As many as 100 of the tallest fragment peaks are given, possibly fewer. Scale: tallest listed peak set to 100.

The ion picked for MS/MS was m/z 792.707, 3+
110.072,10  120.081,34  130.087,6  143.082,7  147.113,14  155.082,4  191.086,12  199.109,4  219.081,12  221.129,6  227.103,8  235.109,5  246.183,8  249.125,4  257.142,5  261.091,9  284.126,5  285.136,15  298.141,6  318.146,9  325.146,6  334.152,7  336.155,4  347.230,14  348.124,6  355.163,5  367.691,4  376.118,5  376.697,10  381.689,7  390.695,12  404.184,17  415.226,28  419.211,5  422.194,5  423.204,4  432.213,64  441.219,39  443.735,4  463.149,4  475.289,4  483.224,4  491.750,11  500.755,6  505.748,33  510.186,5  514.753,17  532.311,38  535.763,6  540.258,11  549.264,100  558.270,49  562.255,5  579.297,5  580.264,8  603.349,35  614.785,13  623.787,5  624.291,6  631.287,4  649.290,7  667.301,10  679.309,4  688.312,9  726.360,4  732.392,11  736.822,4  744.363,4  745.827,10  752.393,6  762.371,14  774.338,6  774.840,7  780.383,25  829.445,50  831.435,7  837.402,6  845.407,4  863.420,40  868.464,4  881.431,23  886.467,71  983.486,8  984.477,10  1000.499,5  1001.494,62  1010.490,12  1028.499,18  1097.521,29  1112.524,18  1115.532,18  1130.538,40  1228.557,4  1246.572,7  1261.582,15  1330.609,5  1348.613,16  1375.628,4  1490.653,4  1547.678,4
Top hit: HFHGTSLTFSMQ(+0.98)DGPEAGQTVK [firm, 99%]
Modified residues: deamidation on Q12; Matched intensity: 93%; Bond coverage: 19 of 21; Taxon: Homo sapiens; Measured neutral mass: 2375.099 Da; Order not shown by the fragments: H1-F2, G4-T5
Identified fragments:
m/z 147.113: y1
m/z 246.183: y2
m/z 347.230: y3
m/z 475.289: y4
m/z 532.311: y5
m/z 603.349: y6
m/z 732.392: y7
m/z 829.445: y8
m/z 415.226: y8(2+)
m/z 886.467: y9
m/z 443.735: y9(2+)
m/z 1001.494: y10
m/z 1130.538: y11
m/z 1261.582: y12
m/z 631.287: y12(2+)
m/z 1348.613: y13
m/z 285.136: b2
m/z 422.194: b3
m/z 580.264: b5
m/z 667.301: b6
m/z 334.152: b6(2+)
m/z 780.383: b7
m/z 390.695: b7(2+)
m/z 881.431: b8
m/z 441.219: b8(2+)
m/z 1028.499: b9
m/z 514.753: b9(2+)
m/z 1115.532: b10
m/z 558.270: b10(2+)
m/z 1246.572: b11
m/z 623.787: b11(2+)
m/z 1375.628: b12
m/z 688.312: b12(2+)
m/z 1490.653: b13
m/z 745.827: b13(2+)
m/z 1547.678: b14
m/z 774.338: b14(2+)
m/z 130.087: y1-NH3
m/z 868.464: y9-H2O
m/z 983.486: y10-H2O
m/z 984.477: y10-NH3
m/z 1112.524: y11-H2O
m/z 1330.609: y13-H2O
m/z 404.184: b3-H2O
m/z 562.255: b5-H2O
m/z 649.290: b6-H2O
m/z 325.146: b6-H2O(2+)
m/z 762.371: b7-H2O
m/z 381.689: b7-H2O(2+)
m/z 863.420: b8-H2O
m/z 432.213: b8-H2O(2+)
m/z 1010.490: b9-H2O
m/z 505.748: b9-H2O(2+)
m/z 1097.521: b10-H2O
m/z 549.264: b10-H2O(2+)
m/z 1228.557: b11-H2O
m/z 614.785: b11-H2O(2+)
m/z 679.309: b12-H2O(2+)
m/z 736.822: b13-H2O(2+)
m/z 257.142: a2
m/z 1000.499: a9
m/z 155.082: GP internal
m/z 191.086: SM-CO internal
m/z 199.109: PE-CO internal
m/z 219.081: SM internal
m/z 221.129: TF-CO internal
m/z 227.103: PE internal
m/z 235.109: FS internal
m/z 249.125: TF internal
m/z 261.091: MQ(+0.98) internal
m/z 284.126: GPE internal
m/z 298.141: PEA internal
m/z 318.146: TFS-H2O internal
m/z 336.155: TFS internal
m/z 348.124: SMQ(+0.98) internal
m/z 355.163: GPEA internal
m/z 376.118: MQ(+0.98)D internal
m/z 463.149: SMQ(+0.98)D internal
m/z 483.224: PEAGQ internal
m/z 110.072: H immonium
m/z 120.081: F immonium
m/z 624.291: b11(2+) isotope
m/z 774.840: b14(2+) isotope

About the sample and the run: The sample under study is from Homo sapiens. The proteins underwent trypsin digestion. Fragment ions were generated by HCD.